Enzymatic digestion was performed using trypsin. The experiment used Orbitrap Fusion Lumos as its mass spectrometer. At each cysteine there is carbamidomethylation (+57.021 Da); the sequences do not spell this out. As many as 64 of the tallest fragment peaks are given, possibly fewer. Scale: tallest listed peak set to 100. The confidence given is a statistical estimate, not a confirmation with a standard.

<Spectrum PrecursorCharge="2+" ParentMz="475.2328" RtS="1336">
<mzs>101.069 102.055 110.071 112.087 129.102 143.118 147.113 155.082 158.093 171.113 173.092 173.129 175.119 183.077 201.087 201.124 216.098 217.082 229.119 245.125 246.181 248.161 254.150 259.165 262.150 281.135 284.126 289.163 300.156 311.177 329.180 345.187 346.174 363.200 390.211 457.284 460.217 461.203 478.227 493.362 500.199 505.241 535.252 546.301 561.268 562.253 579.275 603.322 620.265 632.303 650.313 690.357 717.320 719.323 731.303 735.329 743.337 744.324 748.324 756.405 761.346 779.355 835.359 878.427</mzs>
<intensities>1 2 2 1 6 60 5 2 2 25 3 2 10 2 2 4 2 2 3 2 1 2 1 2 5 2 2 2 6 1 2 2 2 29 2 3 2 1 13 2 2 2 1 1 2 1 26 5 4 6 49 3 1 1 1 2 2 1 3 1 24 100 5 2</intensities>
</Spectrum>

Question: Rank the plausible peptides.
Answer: AVEATDTSR
P(correct): 0.99

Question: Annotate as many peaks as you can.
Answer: 102.055 is imm. E; 112.087 is imm. R-17; 143.118 is a2; 155.082 is AT-18 internal; 158.093 is y1-17; 171.113 is b2; 173.092 is AT internal; 175.119 is y1; 183.077 is EA-18 internal; 201.087 is EA internal; 201.124 is VE-28 internal; 217.082 is TD internal; 229.119 is VE internal; 245.125 is y2-17; 262.150 is y2; 281.135 is y5-18^2; 300.156 is b3; 345.187 is y3-18; 346.174 is y3-17; 363.200 is y3; 460.217 is y4-18; 461.203 is y4-17; 478.227 is y4; 561.268 is y5-18; 562.253 is y5-17; 579.275 is y5; 632.303 is y6-18; 650.313 is y6; 761.346 is y7-18; 779.355 is y7; 878.427 is y8